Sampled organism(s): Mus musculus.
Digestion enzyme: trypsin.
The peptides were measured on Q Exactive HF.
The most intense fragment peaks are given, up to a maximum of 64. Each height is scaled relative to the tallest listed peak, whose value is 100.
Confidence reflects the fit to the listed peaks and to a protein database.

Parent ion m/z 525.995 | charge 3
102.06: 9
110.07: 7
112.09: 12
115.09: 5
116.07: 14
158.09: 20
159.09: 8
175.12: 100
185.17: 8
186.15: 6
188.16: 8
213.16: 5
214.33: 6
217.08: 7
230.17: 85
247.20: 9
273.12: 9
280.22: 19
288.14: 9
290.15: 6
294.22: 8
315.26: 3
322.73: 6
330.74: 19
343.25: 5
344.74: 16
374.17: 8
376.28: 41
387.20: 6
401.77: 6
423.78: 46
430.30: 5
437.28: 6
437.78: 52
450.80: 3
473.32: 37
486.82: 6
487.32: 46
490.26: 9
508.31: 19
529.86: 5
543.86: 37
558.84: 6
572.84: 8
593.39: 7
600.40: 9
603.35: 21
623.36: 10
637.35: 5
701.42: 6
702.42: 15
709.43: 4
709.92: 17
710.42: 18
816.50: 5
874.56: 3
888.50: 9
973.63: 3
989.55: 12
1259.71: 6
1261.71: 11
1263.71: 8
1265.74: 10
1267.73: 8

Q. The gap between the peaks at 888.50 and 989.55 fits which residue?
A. The difference is 101.05, which corresponds to threonine (T), residue mass 101.05.

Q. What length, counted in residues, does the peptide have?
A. It has 9 residues.

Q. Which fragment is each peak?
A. {"175.12": "y(1)+", "230.17": "cleaved tag", "437.78": "b(3)++", "487.32": "b(4)++", "543.86": "b(5)++", "603.35": "y(5)+", "158.09": "y(1)-NH3+", "344.74": "b(2)++", "702.42": "y(6)+", "112.09": "imm R-NH3", "989.55": "y(8)+", "288.14": "internal-TW", "888.50": "y(7)+", "490.26": "y(4)+", "273.12": "y(2)-NH3+", "294.22": "b(1)++", "374.17": "y(3)-NH3+", "159.09": "imm W", "185.17": "internal-VL-CO", "217.08": "internal-TD", "593.39": "b(6)++", "387.20": "internal-TWV", "290.15": "y(2)+", "213.16": "internal-VL", "874.56": "b(3)+", "973.63": "b(4)+"}

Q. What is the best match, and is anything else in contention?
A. [+229.1629]-K[+229.1629]TWVLVTDR (prob. 0.99)

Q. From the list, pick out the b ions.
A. b1, b2, b3, b4, b5 and b6.

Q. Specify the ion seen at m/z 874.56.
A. That's b(3)+ at m/z 874.56, in other words the first 3 residues (KTW), charge 1+.